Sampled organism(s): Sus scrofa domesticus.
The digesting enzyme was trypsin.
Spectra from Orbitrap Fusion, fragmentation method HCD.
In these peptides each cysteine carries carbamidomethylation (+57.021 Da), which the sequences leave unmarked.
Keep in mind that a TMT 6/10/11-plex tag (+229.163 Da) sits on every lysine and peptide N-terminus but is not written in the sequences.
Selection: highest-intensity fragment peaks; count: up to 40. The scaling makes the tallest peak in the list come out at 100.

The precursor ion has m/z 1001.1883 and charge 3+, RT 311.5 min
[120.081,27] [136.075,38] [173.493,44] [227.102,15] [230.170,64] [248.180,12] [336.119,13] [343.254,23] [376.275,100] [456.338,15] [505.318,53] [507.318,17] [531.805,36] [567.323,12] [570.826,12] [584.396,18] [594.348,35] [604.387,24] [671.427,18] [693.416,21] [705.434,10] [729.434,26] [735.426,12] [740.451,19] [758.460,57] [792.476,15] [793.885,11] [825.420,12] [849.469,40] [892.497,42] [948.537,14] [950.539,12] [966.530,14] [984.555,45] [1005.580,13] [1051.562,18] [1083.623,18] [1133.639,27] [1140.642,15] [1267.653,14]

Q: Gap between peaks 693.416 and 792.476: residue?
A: Gap of 99.060 observed, consistent with residue mass 99.068 for valine (V).

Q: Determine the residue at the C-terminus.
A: Lysine (K)

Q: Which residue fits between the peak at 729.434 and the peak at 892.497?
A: The residue matching the gap of 163.063 is tyrosine (Y), residue mass 163.063.

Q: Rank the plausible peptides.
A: LISGEYIGALAMSETNAGSDVVSMK
Probability: 0.99

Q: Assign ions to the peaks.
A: 136.08 = immonium Y, 230.17 = intact tag, 343.25 = b1, 376.28 = y1, 456.34 = b2, 507.32 = y2, 594.35 = y3, 693.42 = y4, 729.43 = b5, 792.48 = y5, 892.50 = b6, 1005.58 = b7, 1051.56 = y8, 1133.64 = b9
Likely also present: ILQSSPEVGYDAMLGDFVNMVEK (3+), giving 505.32 = y2, 584.40 = b3, 604.39 = y3, 671.43 = b4, 735.43 = y4, 758.46 = b5, 849.47 = y5, 948.54 = y6, 984.56 = b7, 1083.62 = b8, 1140.64 = b9, 1267.65 = y9